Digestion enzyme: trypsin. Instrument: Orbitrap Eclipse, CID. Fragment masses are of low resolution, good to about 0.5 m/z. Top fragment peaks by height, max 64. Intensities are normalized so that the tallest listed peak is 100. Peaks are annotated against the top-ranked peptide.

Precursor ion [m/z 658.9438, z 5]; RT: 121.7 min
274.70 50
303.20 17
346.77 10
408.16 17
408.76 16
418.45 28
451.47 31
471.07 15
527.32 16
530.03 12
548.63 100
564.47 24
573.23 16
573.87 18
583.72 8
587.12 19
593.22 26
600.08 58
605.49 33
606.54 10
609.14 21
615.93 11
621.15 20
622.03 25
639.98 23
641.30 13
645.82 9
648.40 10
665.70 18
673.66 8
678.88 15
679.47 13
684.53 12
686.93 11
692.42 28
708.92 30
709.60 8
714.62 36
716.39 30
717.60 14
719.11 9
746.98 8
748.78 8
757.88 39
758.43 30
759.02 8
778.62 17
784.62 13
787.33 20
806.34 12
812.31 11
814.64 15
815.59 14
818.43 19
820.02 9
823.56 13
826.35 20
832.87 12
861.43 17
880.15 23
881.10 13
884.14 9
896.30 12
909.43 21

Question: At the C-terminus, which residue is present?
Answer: Lysine, K.

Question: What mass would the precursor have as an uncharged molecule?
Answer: (m/z − 1.00728) × 5 = 3289.683 Da.

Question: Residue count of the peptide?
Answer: Residue count: 26.

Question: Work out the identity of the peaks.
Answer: 451.47 [y1 +K[+304.2071]]; 548.63 [y2 +P]; 274.70 [y2++]; 605.49 [y3 +G]; 692.42 [y4 +S]; 714.62 [y11++]; 814.64 [y13++ +LS]; 418.45 [b1 +[+304.2071]-L]; 716.39 [b4 +PSN]; 832.87 [b13++]; 606.54 [y3 isotope]

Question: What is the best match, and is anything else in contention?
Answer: [+304.2071]-LPSNVDQSALSC[+57.0215]SLSADGMLTFSGPK[+304.2071]
Probability correct: 0.99
Could also be: none

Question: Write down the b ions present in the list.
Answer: b1, b4 and b13.

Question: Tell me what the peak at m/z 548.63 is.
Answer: The annotation at m/z 548.63 is y2, which stands for the last 2 residues (PK), charge 1+.